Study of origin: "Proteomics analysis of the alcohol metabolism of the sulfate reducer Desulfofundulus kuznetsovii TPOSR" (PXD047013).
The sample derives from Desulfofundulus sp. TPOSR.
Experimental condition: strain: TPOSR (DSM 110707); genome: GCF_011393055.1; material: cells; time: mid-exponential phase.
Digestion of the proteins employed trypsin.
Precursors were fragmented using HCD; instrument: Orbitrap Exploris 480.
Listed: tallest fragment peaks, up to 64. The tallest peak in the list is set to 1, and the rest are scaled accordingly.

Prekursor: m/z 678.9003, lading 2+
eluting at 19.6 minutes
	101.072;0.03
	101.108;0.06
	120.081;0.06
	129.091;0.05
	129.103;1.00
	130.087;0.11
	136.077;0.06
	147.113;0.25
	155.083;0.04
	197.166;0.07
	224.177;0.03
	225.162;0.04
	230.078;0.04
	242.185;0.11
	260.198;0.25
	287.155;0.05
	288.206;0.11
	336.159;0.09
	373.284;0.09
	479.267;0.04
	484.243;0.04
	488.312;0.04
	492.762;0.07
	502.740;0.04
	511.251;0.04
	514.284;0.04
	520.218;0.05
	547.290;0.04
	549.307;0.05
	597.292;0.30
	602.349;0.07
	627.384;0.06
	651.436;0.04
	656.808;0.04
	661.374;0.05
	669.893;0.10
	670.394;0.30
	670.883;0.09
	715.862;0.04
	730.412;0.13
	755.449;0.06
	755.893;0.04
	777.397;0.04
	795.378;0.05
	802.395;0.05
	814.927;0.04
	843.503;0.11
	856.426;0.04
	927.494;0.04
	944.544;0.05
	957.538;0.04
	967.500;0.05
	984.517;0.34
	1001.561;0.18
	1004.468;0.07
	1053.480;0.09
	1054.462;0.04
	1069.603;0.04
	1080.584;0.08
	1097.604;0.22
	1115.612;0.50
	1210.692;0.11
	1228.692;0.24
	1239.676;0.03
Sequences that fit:
- KLNGTIQNDILK 99%
Modified residues: none
Precursor mass error: +6.5 ppm
Intensity explained: 72%
Bond coverage: 11 of 11
Measured neutral mass: 1355.786 Da
Peptide ends: one end was not made by the enzyme
Ions assigned: 101.07 immonium Q; 101.11 a1+; 129.10 y1-H2O+; 130.09 y1-NH3+; 147.11 y1+; 224.18 b2-H2O+; 225.16 b2-NH3+; 230.08 internal ND; 242.19 b2+; 260.20 y2+; 373.28 y3+; 484.24 b9-NH3++; 488.31 y4+; 492.76 b9++; 549.31 b10++; 602.35 y5+; 627.38 b6+; 669.89 parent-H2O++; 670.39 parent-NH3++; 730.41 y6+; 755.45 b7+; 843.50 y7+; 944.54 y8+; 967.50 b9-NH3+; 984.52 b9+; 1001.56 y9+; 1069.60 a10+; 1080.58 b10-NH3+; 1097.60 b10+; 1115.61 y10+; 1210.69 b11+; 1228.69 y11+